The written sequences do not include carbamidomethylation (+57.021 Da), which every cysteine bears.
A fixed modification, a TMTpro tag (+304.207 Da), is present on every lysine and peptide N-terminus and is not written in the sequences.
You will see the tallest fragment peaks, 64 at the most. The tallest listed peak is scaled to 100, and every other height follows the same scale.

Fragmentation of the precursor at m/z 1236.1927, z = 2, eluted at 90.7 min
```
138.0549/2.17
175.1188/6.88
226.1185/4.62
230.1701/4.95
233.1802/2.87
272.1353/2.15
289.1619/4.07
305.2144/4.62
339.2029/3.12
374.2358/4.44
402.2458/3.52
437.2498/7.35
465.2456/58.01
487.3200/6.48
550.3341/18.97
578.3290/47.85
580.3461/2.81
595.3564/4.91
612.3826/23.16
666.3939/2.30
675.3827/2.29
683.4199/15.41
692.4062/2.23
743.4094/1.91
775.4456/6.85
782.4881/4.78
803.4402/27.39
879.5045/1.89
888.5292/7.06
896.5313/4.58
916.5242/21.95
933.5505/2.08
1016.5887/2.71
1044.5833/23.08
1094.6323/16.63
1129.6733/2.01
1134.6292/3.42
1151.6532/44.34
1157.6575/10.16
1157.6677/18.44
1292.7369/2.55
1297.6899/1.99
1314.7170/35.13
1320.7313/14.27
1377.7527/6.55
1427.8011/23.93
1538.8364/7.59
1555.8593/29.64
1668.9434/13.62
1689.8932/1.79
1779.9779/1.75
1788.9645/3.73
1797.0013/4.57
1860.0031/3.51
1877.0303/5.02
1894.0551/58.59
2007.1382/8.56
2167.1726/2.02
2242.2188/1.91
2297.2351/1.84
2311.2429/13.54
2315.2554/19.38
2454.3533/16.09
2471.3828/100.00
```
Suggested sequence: CLPQIQLYGPTNVAPIINR - 0.99
Mods: only the fixed ones
Chemical formula: C105[13C]7H184N28[15N]2O30S
Precursor error: +0.7 ppm
Cleavages seen: 16 of 18
Measured neutral mass: 2470.371 Da
Fragment ions: y1 = 175.1188 | internal PQ = 226.1185 | y2-NH3 = 272.1353 | y2 = 289.1619 | cleaved tag = 305.2144 | internal LPQ = 339.2029 | y3 = 402.2458 | a1 = 437.2498 | b1 = 465.2456 | a2 = 550.3341 | b2 = 578.3290 | internal PQIQL = 580.3461 | y5-NH3 = 595.3564 | y5 = 612.3826 | y6-NH3 = 666.3939 | b3 = 675.3827 | y6 = 683.4199 | internal PQIQLY = 743.4094 | a4 = 775.4456 | y7 = 782.4881 | b4 = 803.4402 | y8-NH3 = 879.5045 | a5 = 888.5292 | y8 = 896.5313 | b5 = 916.5242 | a6 = 1016.5887 | b6 = 1044.5833 | y10 = 1094.6323 | a7 = 1129.6733 | y11-NH3 = 1134.6292 | y11 = 1151.6532 | b7 = 1157.6677 | a8 = 1292.7369 | y12-NH3 = 1297.6899 | y12 = 1314.7170 | b8 = 1320.7313 | b9 = 1377.7527 | y13 = 1427.8011 | y14-NH3 = 1538.8364 | y14 = 1555.8593 | y15 = 1668.9434 | b12 = 1689.8932 | y16-NH3 = 1779.9779 | b13 = 1788.9645 | y16 = 1797.0013 | b14 = 1860.0031 | y17-NH3 = 1877.0303 | y17 = 1894.0551 | y18 = 2007.1382 | precursor = 2471.3828

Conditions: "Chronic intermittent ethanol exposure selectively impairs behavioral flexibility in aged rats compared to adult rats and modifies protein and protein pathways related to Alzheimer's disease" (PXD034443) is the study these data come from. Sample source (organism): Rattus norvegicus. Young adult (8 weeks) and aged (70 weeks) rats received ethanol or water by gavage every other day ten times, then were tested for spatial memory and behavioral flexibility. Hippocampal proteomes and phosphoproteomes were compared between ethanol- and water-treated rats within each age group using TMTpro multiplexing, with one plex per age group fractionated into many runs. Experimental condition: material: hippocampus; time: young adult (8 weeks old at start); tmt mix: ethanol gavage and water gavage rats; fraction: 15. Enzyme: trypsin. Data were collected on Q Exactive HF.